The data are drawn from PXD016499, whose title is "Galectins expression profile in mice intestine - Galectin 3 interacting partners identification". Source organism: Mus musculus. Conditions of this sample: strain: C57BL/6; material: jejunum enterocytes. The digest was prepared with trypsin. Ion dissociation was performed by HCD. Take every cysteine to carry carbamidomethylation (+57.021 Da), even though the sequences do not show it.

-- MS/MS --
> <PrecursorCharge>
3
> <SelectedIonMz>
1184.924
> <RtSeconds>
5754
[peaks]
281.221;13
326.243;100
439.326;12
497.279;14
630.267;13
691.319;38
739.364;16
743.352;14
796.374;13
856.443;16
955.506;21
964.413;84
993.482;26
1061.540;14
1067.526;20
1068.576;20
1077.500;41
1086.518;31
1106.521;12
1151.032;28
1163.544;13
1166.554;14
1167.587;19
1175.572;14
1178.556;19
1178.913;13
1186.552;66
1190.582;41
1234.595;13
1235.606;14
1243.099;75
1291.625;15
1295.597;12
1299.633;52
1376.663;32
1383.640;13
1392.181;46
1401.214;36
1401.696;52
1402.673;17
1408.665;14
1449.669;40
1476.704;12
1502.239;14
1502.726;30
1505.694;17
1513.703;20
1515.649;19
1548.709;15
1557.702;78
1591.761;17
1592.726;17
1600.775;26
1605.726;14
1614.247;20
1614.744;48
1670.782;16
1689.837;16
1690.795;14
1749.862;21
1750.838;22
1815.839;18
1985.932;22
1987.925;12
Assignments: y5 at 691.32 | y8 +GTD at 964.41 | y9 +I at 1077.50 | y10 +L at 1190.58 | y11 +W at 1376.66 | y12 +H at 1513.70 | y15 +STN at 1815.84 | y17 +GL at 1985.93 | y17 2+ at 993.48 | y19 2+ +AD at 1086.52 | y20 2+ +E at 1151.03 | y21 2+ +A at 1186.55 | y22 2+ +L at 1243.10 | y23 2+ +I at 1299.63 | y25 2+ +GQ at 1392.18 | y26 2+ +D at 1449.67 | y28 2+ +SE at 1557.70 | y29 2+ +L at 1614.25 | y30 2+ +L at 1670.78 | b3 +VLL at 326.24 | b4 +L at 439.33 | b9 at 955.51 | b10 +I at 1068.58 | b31 2+ at 1689.84 | y22-NH3 2+ at 1234.60 | y25-NH3 2+ at 1383.64 | y27-NH3 2+ at 1505.69 | y28-H2O 2+ at 1548.71 | y29-NH3 2+ at 1605.73 | precursor-H2O 3+ at 1178.91 | y29 2+ iso1 at 1614.74
Plausible peptides:
- VLLLSEDGQILAEADGLSTNHWLIGTDQCVER | almost certain
Modifications: only the fixed ones
Bonds covered: 19 of 31